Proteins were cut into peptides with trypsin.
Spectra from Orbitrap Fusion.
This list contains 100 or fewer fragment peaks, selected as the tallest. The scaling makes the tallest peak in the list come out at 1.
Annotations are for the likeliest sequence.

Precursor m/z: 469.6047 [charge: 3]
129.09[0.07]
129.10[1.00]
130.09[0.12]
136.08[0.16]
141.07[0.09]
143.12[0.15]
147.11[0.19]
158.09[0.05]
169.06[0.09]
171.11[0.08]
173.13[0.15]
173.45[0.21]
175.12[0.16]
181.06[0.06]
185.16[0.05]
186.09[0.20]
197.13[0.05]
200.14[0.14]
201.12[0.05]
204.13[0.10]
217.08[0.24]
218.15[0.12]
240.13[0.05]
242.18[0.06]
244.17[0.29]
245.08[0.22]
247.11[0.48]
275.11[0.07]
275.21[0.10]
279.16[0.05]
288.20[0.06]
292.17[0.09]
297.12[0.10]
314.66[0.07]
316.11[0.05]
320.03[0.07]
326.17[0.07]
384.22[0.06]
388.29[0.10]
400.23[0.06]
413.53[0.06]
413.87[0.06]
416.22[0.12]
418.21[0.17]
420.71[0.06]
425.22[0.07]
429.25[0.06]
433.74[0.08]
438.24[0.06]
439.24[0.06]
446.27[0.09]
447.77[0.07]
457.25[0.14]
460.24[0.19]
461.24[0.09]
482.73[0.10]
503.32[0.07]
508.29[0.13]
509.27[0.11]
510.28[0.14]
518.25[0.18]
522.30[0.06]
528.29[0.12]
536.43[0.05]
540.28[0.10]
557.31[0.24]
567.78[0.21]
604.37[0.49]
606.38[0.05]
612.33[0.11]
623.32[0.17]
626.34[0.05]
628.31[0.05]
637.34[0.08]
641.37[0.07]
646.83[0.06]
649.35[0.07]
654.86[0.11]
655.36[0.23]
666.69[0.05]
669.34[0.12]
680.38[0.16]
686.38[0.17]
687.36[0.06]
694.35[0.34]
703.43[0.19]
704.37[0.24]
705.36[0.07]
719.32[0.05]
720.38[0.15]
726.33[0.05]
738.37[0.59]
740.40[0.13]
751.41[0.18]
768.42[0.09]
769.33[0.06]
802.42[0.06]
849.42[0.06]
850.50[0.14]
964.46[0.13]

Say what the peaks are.
y1 +K: 147.11
y2 +K: 275.21
y3 +L: 388.29
y4 +D: 503.32
y5 +T: 604.37
y6 +V: 703.43
y7 +F: 850.50
b2 +KA: 200.14
b4 +QT: 429.25
b5 +Q: 557.31
b5^2: 279.16
b6 +F: 704.37
y1-H2O: 129.10
y1-NH3: 130.09
b5-NH3: 540.28

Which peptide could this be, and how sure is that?
KAQTQFVTDLKK - secure
Another precursor seems to contribute: DEADYVAR/2 at m/z 469.71, with y1 175.12, b2 245.08, b3 316.11, y4 508.29, y5 623.32, y6 694.35